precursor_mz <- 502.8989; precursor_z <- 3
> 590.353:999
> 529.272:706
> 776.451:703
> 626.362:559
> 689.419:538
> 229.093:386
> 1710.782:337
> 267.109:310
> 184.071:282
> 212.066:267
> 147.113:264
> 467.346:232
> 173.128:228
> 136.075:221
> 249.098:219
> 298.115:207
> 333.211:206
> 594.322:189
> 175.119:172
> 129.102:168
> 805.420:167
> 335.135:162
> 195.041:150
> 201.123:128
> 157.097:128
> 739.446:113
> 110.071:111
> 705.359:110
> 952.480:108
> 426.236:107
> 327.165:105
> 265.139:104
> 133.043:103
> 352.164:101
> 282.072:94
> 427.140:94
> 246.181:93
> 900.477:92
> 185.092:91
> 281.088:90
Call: EHC[+57.0215]VC[+57.0215]VQGNYIK - very likely
Mods: carbamidomethylation on C3 and carbamidomethylation on C5 | Precursor error: -0.4 ppm | Intensity explained: 19% | Cleavages seen: 4 of 11 | Measured neutral mass: 1505.675 Da
Peak identities:
* 267.109 = b2
* 147.113 = y1
* 136.075 = imm. Y
* 249.098 = b2-18
* 594.322 = y5
* 129.102 = y1-18
* 110.071 = imm. H
* 705.359 = y6-17
* 133.043 = imm. C(cam)
* 427.140 = b3

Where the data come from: The peptides come from proteins digested with trypsin. Tandem mass spectra were obtained on Orbitrap Fusion Lumos.